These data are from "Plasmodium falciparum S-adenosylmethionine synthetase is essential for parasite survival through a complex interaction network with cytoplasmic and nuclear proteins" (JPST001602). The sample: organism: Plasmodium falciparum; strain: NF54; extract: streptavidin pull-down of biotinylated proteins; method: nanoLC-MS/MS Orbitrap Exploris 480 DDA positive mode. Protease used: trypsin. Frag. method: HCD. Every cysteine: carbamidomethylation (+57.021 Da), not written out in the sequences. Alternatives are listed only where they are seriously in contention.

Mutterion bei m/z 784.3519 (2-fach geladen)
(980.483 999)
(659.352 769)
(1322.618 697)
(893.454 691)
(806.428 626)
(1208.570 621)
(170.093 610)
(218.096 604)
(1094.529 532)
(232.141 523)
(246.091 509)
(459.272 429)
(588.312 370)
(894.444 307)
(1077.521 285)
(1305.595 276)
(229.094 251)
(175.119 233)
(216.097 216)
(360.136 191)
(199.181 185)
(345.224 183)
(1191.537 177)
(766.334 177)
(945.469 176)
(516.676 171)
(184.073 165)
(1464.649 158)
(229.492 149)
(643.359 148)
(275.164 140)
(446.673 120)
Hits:
1. NMNNNSSFAENIGR (very strong)
Formula: C62H98N22O24S; Mass error: +3.0 ppm; Matched intensity: 74%; Cleavages seen: 12 of 13; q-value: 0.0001; Order not fixed by the main ion series: N1-M2
Peak annotations:
980.483,y9+
659.352,y6+
1322.618,y12+
893.454,y8+
806.428,y7+
1208.570,y11+
218.096,a2+
1094.529,y10+
232.141,y2+
246.091,b2+
459.272,y4+
588.312,y5+
1305.595,y12-NH3+
229.094,internal NN
175.119,y1+
360.136,b3+
345.224,y3+
1191.537,y11-NH3+